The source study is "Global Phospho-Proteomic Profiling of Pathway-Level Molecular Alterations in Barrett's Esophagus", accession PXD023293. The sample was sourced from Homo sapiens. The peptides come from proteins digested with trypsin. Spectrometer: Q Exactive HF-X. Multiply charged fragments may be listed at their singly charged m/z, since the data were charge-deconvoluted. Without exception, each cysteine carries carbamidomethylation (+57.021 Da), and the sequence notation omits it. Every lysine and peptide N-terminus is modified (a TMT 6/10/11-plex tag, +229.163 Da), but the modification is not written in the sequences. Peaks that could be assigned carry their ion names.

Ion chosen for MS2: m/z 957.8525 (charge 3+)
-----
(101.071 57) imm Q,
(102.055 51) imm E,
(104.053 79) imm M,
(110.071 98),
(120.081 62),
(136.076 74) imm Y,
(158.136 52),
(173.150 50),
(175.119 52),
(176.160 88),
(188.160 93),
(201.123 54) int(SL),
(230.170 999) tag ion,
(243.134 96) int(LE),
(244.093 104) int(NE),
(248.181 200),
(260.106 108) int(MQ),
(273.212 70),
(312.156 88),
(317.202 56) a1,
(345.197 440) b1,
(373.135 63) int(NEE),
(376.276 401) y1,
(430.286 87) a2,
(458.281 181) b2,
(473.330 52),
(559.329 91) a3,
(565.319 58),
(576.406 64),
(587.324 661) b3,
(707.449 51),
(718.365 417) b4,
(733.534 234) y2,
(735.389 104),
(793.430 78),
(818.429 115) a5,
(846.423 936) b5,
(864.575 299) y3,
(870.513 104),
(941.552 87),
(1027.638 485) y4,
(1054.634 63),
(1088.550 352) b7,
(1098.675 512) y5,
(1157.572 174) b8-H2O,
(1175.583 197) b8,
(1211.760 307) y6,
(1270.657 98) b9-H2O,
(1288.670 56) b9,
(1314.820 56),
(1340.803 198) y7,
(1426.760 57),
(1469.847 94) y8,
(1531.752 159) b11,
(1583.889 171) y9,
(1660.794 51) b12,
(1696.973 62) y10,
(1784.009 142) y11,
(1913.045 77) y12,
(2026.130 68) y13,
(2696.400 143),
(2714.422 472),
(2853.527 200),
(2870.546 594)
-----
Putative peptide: DLEMQIESLNEELAYMKK (secure)
PTMs: only the fixed ones; Formula: C118[13C]12H214N25[15N]3O39S2; Calculated mass: 2870.5378 Da; Mass error: -0.7 ppm; Share of listed intensity explained: 74%; Peptide ends: one end was not made by the enzyme; Residues whose order the peaks leave open: none